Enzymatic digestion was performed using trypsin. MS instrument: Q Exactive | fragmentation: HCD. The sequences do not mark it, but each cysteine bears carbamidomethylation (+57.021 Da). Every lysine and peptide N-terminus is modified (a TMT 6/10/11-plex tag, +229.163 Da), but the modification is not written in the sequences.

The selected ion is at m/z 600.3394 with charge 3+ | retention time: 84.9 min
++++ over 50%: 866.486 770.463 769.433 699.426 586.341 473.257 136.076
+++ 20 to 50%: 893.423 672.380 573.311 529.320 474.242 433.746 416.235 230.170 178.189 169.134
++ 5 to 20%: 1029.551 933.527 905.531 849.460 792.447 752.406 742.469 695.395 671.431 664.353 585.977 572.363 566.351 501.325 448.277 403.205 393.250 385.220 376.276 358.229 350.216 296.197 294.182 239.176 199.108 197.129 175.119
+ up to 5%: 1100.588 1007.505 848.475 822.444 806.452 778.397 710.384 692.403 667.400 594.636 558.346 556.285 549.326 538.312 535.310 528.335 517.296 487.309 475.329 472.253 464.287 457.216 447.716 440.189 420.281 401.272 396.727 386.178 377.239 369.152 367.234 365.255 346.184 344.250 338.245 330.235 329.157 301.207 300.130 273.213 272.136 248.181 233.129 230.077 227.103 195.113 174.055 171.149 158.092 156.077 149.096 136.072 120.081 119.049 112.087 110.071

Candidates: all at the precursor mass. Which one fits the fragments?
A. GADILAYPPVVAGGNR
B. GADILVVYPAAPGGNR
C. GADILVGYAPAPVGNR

It is A, GADILAYPPVVAGGNR. b and y ions that find a matching peak: 18 for A, 8 for B and 8 for C.

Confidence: 0.99
Matched peaks: 112.087 imm. R-NH3; 136.076 imm. Y; 158.092 y1-NH3; 169.134 int(PV-CO); 175.119 y1; 195.113 int(PP); 197.129 int(PV); 230.170 intact tag; 272.136 y2-NH3; 294.182 int(PPV); 296.197 int(PVV); 300.130 int(AGGN); 329.157 y3-NH3; 330.235 a2; 346.184 y3; 358.229 b2; 367.234 int(PVVA); 385.220 y8++; 386.178 y4-NH3; 393.250 int(PPVV); 403.205 y4; 433.746 y9++; 457.216 y5-NH3; 464.287 int(PPVVA); 473.257 b3; 474.242 y5; 556.285 y6-NH3; 558.346 a4; 573.311 y6; 586.341 b4; 671.431 a5; 672.380 y7; 699.426 b5; 742.469 a6; 752.406 y8-NH3; 769.433 y8; 770.463 b6; 849.460 y9-NH3; 866.486 y9; 905.531 a7; 933.527 b7; 1029.551 y10; 1100.588 y11